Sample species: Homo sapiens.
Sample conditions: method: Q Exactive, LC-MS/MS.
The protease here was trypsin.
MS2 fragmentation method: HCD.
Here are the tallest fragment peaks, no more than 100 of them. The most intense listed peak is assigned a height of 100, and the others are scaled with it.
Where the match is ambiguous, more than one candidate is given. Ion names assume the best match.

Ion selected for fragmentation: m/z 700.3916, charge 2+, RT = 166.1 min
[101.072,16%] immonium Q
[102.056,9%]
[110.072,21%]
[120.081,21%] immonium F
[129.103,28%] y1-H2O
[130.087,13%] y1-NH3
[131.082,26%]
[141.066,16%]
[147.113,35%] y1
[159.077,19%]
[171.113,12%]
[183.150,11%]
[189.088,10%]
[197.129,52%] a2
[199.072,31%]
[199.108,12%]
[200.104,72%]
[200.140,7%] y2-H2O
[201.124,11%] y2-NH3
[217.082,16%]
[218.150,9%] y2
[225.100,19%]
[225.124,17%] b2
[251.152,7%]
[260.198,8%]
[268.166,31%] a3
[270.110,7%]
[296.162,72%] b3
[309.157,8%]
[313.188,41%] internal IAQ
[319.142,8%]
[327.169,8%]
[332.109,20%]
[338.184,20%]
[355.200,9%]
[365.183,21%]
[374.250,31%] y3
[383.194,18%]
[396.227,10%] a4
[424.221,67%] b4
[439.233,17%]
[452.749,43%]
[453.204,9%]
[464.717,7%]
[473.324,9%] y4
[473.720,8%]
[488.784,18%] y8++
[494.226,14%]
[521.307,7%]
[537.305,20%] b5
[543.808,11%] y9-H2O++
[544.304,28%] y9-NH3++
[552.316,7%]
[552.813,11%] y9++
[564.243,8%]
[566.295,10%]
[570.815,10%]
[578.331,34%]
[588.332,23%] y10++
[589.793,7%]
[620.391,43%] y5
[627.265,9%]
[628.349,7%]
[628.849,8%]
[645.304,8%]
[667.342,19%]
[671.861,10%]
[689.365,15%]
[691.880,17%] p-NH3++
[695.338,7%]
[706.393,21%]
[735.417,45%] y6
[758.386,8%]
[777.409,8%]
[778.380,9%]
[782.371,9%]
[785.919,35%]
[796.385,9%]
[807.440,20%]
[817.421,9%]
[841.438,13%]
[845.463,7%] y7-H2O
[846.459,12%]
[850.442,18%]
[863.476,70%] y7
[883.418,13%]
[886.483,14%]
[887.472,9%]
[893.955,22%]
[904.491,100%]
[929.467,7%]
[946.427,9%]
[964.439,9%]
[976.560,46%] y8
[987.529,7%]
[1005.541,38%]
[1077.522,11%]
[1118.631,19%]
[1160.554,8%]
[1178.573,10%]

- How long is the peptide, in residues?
  Peptide length = 12 residues.

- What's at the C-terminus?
  Lysine [K].

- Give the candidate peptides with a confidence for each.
  1. (-17.03)-QIAQLQDFVRAK (confidence 0.99)

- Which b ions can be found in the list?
  b2, b3, b4 and b5.

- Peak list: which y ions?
  y1, y2, y3, y4, y5, y6, y7, y8, y9 and y10.

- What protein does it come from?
  Syntaxin-5 (STX5, Q13190), residues 149 to 160.